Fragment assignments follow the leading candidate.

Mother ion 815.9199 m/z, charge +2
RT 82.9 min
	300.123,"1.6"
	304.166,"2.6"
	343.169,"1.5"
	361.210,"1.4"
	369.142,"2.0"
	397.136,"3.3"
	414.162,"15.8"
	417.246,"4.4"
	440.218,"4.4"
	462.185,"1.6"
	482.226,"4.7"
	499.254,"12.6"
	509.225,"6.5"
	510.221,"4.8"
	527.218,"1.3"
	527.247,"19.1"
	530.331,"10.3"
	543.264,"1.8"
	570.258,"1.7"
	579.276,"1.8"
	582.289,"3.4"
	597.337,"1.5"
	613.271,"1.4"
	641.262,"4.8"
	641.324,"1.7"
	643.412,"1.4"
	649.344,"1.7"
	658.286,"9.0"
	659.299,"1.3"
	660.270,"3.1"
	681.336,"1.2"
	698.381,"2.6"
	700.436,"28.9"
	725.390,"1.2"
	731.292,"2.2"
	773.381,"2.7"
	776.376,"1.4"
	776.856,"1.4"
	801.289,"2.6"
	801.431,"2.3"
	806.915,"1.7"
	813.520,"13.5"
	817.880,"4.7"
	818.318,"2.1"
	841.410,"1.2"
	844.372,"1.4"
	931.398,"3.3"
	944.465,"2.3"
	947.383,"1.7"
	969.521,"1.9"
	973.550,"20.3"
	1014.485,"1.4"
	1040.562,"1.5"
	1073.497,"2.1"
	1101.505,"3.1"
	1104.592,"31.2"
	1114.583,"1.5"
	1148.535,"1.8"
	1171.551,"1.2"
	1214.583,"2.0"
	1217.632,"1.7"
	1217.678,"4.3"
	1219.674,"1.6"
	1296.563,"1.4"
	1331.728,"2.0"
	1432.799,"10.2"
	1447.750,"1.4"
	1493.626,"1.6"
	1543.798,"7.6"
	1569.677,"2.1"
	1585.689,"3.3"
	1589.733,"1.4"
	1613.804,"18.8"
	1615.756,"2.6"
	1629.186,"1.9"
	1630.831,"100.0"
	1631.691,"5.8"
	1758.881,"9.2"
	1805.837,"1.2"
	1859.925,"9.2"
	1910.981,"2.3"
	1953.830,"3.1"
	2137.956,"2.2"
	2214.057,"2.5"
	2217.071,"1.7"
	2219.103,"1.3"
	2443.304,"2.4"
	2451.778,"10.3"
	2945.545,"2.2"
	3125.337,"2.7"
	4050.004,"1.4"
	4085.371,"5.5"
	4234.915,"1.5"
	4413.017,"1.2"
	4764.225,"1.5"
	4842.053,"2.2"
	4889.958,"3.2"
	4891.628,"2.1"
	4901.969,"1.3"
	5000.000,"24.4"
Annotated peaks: 304.17 [y2]; 417.25 [y3]; 530.33 [y4]; 643.41 [y5]; 700.44 [y6]; 813.52 [y7]; 973.55 [y8]; 1104.59 [y9]; 1217.68 [y10]; 1331.73 [y11]; 1543.80 [y13]; 300.12 [b3]; 414.16 [b4]; 527.25 [b5]; 658.29 [b6]; 818.32 [b7]; 931.40 [b8]; 1101.51 [b10]; 1214.58 [b11]; 397.14 [b4-NH3]; 510.22 [b5-NH3]; 641.26 [b6-NH3]; 801.29 [b7-NH3]; 499.25 [a5]; 806.92 [parent-H2O++]; 1630.83 [parent]; 440.22 [int PDNI]; 462.19 [int MC[+57.0215]LG]
First choice: SPDNIMC[+57.0215]LGILIER, 99%
Chemical formula: C69H119N19O22S2
Precursor error: +2.1 ppm
Cleavages seen: 11 of 13
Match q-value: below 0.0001
From protein: Uncharacterized protein (XAT740_LOCUS49841, A0A816BZI4)
Measured neutral mass: 1629.825 Da
Order not shown by the fragments: P2-D3, E13-R14

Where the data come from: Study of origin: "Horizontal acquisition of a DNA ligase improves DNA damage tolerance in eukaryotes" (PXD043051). This one is from Adineta vaga. Sample details: material: whole animal soluble protein extract. The protease here was trypsin. Instrument of acquisition: timsTOF Pro.